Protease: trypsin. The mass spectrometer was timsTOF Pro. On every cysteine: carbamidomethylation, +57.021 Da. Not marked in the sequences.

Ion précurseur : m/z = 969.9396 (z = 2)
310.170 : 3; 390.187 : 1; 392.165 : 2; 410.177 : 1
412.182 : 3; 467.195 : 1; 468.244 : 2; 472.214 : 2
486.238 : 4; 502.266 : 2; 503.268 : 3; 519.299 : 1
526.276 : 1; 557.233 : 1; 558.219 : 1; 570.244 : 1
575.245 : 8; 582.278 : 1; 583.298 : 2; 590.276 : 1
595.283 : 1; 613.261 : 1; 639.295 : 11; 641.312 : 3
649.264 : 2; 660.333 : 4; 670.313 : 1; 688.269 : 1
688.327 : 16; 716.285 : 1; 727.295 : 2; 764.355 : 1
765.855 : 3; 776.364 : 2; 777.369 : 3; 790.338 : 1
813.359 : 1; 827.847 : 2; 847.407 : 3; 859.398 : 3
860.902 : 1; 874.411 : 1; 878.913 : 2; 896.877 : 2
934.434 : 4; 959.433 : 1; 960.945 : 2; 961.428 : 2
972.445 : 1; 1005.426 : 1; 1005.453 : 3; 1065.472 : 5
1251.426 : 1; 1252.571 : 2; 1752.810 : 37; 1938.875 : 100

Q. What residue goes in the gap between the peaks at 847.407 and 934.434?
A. Taking the difference yields 87.027, in agreement with serine (S), residue mass 87.032.

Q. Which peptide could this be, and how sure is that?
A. GEPQYLWMSAHGGGSAYK
Estimated probability: 0.99

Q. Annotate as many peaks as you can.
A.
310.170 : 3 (?); 390.187 : 1 (?); 392.165 : 2 (?); 410.177 : 1 (?)
412.182 : 3 (b4); 467.195 : 1 (?); 468.244 : 2 (y4); 472.214 : 2 (?)
486.238 : 4 (?); 502.266 : 2 (internal PQYL); 503.268 : 3 (?); 519.299 : 1 (?)
526.276 : 1 (?); 557.233 : 1 (b5-H2O); 558.219 : 1 (b5-NH3); 570.244 : 1 (?)
575.245 : 8 (b5); 582.278 : 1 (y6); 583.298 : 2 (?); 590.276 : 1 (?)
595.283 : 1 (?); 613.261 : 1 (?); 639.295 : 11 (?); 641.312 : 3 (?)
649.264 : 2 (?); 660.333 : 4 (a6); 670.313 : 1 (b6-H2O); 688.269 : 1 (?)
688.327 : 16 (b6); 716.285 : 1 (?); 727.295 : 2 (?); 764.355 : 1 (y14²⁺)
765.855 : 3 (?); 776.364 : 2 (y8); 777.369 : 3 (?); 790.338 : 1 (?)
813.359 : 1 (?); 827.847 : 2 (?); 847.407 : 3 (y9); 859.398 : 3 (?)
860.902 : 1 (?); 874.411 : 1 (b7); 878.913 : 2 (?); 896.877 : 2 (b17²⁺)
934.434 : 4 (y10); 959.433 : 1 (?); 960.945 : 2 (prec-H2O²⁺); 961.428 : 2 (prec-NH3²⁺)
972.445 : 1 (?); 1005.426 : 1 (?); 1005.453 : 3 (b8); 1065.472 : 5 (y11)
1251.426 : 1 (?); 1252.571 : 2 (?); 1752.810 : 37 (y16); 1938.875 : 100 (prec)

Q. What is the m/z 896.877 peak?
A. The annotation at m/z 896.877 is b17²⁺, which stands for the first 17 residues (GEPQYLWMSAHGGGSAY), charge 2+.

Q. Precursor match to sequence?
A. With a calculated m/z of 969.9438, the error comes to -4.3 ppm.

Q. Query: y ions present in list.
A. y4, y6, y8, y9, y10, y11, y14 and y16.